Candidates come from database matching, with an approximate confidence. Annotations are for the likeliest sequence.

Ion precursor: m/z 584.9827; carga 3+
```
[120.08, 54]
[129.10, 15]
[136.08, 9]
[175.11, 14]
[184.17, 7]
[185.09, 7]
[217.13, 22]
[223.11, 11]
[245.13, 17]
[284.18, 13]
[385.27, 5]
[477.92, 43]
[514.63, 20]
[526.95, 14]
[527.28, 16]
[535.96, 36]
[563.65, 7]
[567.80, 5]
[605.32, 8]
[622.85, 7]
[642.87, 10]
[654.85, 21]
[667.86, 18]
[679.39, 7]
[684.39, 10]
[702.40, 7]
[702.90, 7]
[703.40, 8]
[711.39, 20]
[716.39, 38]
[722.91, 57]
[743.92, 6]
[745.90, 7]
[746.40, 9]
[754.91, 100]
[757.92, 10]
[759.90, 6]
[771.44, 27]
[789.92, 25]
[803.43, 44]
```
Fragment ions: 120.08 = immonium F, 175.11 = y2, 185.09 = internal PS, 217.13 = a2, 245.13 = b2, 535.96 = y15^3, 563.65 = parent-64^3, 605.32 = y11^2, 622.85 = y12-64^2, 654.85 = y12^2, 679.39 = y13-64^2, 711.39 = y13^2, 722.91 = y14-64^2, 745.90 = y14-18^2, 746.40 = y14-17^2, 754.91 = y14^2, 771.44 = y15-64^2, 789.92 = b14^2, 803.43 = y15^2
Possible sequences:
* FPSIVGRPRHQGVM[+15.9949]VG, probable
Molecular formula: C77H125N25O20S | Calculated monoisotopic mass: 1751.9253 Da | Backbone bonds with an ion: 6 of 15 | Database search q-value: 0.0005

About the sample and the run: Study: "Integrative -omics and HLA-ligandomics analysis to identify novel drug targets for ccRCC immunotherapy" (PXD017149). The sample material stems from Homo sapiens. Sample conditions: material: tumor tissue; clinical group: clear cell renal cell carcinoma; extract: HLA class II peptides (Tü39 and L243 immunoprecipitation). Data were acquired on peptides that had not been treated with a protease. Fragmentation was carried out by HCD, with LTQ Orbitrap as the instrument.